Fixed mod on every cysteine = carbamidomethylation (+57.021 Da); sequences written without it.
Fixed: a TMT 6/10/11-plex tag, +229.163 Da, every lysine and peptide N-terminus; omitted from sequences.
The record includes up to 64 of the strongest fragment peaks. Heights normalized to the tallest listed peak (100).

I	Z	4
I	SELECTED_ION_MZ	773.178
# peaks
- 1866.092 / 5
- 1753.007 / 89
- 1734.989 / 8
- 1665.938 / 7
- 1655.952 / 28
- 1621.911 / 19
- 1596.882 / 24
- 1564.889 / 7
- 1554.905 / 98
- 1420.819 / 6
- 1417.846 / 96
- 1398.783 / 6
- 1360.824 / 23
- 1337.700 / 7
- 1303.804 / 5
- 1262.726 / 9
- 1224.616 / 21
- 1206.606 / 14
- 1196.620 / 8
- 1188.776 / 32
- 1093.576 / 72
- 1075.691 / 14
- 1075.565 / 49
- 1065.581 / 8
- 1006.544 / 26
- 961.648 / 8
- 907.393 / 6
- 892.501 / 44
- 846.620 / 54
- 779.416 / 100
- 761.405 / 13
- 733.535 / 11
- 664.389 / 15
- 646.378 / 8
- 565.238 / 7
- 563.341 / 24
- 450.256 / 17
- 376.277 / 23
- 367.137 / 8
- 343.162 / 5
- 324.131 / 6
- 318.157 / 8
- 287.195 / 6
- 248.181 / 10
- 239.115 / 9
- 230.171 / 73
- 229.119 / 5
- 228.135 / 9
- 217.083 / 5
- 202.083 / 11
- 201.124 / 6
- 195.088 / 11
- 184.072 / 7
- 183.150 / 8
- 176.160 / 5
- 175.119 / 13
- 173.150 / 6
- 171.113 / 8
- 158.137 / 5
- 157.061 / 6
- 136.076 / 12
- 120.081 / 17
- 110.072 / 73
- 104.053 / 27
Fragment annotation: [(376.277, "y1 +K"), (733.535, "y2 +K"), (846.620, "y3 +I"), (961.648, "y4 +D"), (1075.691, "y5 +N"), (1188.776, "y6 +I"), (1303.804, "y7 +D"), (1360.824, "y8 +G"), (1417.846, "y9 +G"), (1554.905, "y10 +H"), (1655.952, "y11 +T"), (1753.007, "y12 +P"), (1866.092, "y13 +I"), (287.195, "b1 +G"), (450.256, "b2 +Y"), (563.341, "b3 +L"), (664.389, "b4 +T"), (779.416, "b5 +D"), (892.501, "b6 +L"), (1006.544, "b7 +N"), (1093.576, "b8 +S"), (1224.616, "b9 +M"), (1337.700, "b10 +I"), (1734.989, "y12-H2O"), (646.378, "b4-H2O"), (761.405, "b5-H2O"), (1075.565, "b8-H2O"), (1206.606, "b9-H2O"), (1065.581, "a8"), (1196.620, "a9"), (184.072, "NS-H2O internal"), (195.088, "HG internal"), (201.124, "DL-CO internal"), (202.083, "NS internal"), (217.083, "TD internal"), (228.135, "LN internal"), (229.119, "DL internal"), (239.115, "TH internal"), (343.162, "DLN internal"), (367.137, "HGGD internal"), (565.238, "PTHGGD internal"), (104.053, "Imm-M"), (110.072, "Imm-H"), (136.076, "Imm-Y"), (230.171, "cleaved tag")]
Matches:
  GYLTDLNSMIPTHGGDINDIKK [very strong]
Chemical formula: C128[13C]12H228N31[15N]3O41S
Backbone bonds with an ion: 21 of 21
Organism: Homo sapiens
Neutral mass: 3088.683 Da
Residues whose order the peaks leave open: none

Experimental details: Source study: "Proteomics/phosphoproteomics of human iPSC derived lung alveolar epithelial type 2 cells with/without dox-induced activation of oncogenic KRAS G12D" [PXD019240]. The analysed material came from Homo sapiens. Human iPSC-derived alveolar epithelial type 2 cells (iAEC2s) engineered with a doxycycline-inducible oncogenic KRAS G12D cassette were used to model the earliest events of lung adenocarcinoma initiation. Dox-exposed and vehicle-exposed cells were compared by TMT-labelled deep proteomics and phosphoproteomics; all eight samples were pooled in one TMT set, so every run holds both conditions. Sample conditions: strain: iPSC line with NKX2-1 GFP and SFTPC tdTomato reporters; material: iPSC-derived alveolar epithelial type 2 cells; genotype: doxycycline-inducible KRAS G12D in AAVS1; extract: whole proteome; tmt mix: doxycycline vs vehicle. Peptides were generated by digestion with trypsin. The mass spectrometer was Q Exactive HF-X. Where isotope peaks gave a fragment's charge, it was converted to its singly charged m/z.